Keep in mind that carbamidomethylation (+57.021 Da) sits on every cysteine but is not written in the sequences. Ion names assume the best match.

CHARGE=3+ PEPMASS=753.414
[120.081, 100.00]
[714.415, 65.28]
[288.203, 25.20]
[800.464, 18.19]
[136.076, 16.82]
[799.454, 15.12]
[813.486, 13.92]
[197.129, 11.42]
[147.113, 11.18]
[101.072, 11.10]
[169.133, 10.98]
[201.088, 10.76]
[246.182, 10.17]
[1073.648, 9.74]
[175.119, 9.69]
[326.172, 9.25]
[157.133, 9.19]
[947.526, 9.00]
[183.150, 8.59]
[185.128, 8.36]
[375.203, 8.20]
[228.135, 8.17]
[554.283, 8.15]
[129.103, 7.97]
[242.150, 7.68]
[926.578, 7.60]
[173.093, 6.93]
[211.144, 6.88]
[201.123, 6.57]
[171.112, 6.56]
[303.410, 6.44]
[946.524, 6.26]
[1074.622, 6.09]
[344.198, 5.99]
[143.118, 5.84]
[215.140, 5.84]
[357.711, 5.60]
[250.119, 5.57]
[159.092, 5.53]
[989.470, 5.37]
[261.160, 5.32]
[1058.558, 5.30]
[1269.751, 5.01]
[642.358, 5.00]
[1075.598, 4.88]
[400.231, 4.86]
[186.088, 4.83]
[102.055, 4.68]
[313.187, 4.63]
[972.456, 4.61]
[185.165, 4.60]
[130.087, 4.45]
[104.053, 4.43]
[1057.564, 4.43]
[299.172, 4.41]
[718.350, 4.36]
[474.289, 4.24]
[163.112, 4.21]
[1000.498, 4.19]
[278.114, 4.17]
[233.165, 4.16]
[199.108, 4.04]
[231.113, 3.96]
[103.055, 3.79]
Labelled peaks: 101.072 (immonium Q) | 102.055 (immonium E) | 120.081 (immonium F) | 157.133 (a2) | 169.133 (internal PV-CO) | 171.112 (internal TP-CO) | 175.119 (y1) | 183.150 (internal PL-CO) | 185.128 (b2) | 197.129 (internal PV) | 199.108 (internal TP) | 211.144 (internal PL) | 215.140 (internal LT) | 233.165 (internal FI-CO) | 242.150 (internal LQ) | 261.160 (internal FI) | 288.203 (y2) | 313.187 (b3) | 344.198 (internal PVF) | 357.711 (y6^2) | 714.415 (y6) | 813.486 (y7) | 926.578 (y8) | 989.470 (b9) | 1073.648 (y9) | 1269.751 (y11)
First choice: ALQEGNFQTPVFIVPLTDLR, highly likely
Matched intensity: 58%
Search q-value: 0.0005
Source protein: Apolipoprotein B-100 (Apob, E9Q414)
Organism: Mus musculus
Precursor neutral mass: 2257.220 Da
Order not shown by the fragments: A1-L2, E4-T9, P10-V11, P15-D18

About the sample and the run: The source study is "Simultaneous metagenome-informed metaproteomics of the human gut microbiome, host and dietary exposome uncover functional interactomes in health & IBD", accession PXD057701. The study's record names Homo sapiens and Mus musculus. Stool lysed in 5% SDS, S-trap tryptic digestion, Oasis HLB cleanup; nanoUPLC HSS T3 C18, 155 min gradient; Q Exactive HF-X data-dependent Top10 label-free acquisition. enzyme=trypsin. Precursors were fragmented using HCD.